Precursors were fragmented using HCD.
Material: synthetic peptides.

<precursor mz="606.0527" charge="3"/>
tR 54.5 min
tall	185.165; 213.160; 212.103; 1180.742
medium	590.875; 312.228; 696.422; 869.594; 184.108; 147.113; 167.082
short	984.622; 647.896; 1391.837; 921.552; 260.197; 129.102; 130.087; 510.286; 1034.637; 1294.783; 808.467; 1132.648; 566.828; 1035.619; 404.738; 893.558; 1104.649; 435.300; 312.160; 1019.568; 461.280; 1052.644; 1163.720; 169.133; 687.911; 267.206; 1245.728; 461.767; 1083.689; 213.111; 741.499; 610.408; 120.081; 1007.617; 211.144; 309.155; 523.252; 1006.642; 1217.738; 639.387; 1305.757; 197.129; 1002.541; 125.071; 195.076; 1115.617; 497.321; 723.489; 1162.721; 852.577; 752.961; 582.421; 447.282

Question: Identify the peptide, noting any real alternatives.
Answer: VIVIPNPVDLRLNIIK (99%)

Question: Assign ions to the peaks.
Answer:
185.165 a2
213.160 b2
212.103 int PN
1180.742 y10
590.875 y10++
312.228 b3
696.422 y12++
869.594 y7
184.108 int PN-CO
147.113 y1
984.622 y8
647.896 y11++
1391.837 y12
260.197 y2
129.102 y1-H2O
130.087 y1-NH3
1294.783 y11
435.300 y7++
1163.720 y10-NH3
169.133 int PV-CO
687.911 y12-NH3++
1083.689 y9
211.144 int IP
309.155 int PNP
523.252 int PNPVD
639.387 y11-NH3++
197.129 int PV
497.321 int LRLN
1162.721 y10-H2O
752.961 y13++

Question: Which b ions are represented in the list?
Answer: b2 and b3.

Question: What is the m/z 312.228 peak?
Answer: The peak at m/z 312.228 is b3: the first 3 residues (VIV), charge 1+.

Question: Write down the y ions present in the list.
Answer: y1, y2, y7, y8, y9, y10, y11, y12 and y13.

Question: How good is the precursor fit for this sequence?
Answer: Theory gives m/z 606.0521; the error is then +0.9 ppm.